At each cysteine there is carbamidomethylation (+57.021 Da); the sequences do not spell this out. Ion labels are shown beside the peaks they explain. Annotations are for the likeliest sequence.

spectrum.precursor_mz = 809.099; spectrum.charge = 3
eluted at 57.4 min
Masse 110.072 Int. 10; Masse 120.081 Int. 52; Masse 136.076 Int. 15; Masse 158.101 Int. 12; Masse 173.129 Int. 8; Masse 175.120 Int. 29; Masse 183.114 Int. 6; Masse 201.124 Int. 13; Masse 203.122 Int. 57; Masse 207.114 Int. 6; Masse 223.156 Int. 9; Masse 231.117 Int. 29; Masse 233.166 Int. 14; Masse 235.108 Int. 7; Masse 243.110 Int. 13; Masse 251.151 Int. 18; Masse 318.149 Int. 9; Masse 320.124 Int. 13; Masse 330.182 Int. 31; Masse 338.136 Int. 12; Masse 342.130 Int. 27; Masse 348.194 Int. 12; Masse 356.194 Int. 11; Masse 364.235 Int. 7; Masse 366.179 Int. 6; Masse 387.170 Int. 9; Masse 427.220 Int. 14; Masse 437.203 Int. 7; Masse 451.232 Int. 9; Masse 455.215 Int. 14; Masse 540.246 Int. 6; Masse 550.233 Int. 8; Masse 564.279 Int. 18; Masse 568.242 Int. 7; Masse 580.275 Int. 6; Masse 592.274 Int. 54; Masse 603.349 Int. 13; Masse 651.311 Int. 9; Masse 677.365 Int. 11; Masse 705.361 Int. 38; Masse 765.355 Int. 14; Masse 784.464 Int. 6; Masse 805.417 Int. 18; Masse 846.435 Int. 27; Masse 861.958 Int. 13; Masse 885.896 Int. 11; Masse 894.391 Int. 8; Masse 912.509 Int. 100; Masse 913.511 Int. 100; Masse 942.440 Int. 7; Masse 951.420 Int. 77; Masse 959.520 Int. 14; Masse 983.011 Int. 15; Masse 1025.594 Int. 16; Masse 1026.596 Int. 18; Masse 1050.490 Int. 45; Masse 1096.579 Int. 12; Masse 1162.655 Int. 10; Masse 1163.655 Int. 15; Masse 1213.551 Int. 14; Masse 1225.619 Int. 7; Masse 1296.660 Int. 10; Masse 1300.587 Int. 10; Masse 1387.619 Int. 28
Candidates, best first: unidentified
Measured neutral mass: 2424.275 Da

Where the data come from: Enzyme used for proteolysis: trypsin. Fragmentation: HCD; instrument: Q Exactive HF-X.